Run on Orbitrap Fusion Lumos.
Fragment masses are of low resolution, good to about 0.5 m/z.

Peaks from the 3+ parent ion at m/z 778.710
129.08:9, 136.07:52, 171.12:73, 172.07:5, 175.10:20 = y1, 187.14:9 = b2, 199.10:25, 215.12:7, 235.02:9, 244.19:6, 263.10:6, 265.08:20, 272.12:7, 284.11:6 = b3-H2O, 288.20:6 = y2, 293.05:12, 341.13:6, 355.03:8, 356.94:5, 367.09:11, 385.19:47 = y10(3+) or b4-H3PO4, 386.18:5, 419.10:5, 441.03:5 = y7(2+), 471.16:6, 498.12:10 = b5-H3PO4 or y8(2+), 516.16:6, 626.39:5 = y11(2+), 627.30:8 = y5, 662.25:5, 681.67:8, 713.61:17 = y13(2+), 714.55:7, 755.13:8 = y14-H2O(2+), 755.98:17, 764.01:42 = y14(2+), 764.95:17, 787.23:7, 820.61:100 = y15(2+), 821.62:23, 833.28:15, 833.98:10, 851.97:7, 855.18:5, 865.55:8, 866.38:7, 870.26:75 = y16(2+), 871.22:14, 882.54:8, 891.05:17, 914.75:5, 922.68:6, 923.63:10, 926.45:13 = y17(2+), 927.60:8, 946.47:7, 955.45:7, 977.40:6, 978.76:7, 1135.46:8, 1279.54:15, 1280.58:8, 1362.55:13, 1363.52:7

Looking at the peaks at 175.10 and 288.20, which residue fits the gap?
Observed 113.10, residue mass 113.08, matched to leucine or isoleucine (L/I).

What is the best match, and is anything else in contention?
EGDT[Phospho]LVLTCAVTGNPRPNQIR
Confidence: 0.99
Could also be: none close

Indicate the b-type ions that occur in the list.
b2.

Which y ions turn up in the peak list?
y1, y2, y5, y7, y11, y13, y14, y15, y16 and y17.

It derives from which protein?
Cell adhesion molecule 4 (Cadm4, Q1WIM1), residues 237 to 257.

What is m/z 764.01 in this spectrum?
The identity of the m/z 764.01 peak is y14(2+): the last 14 residues (TCAVTGNPRPNQIR), charge 2+.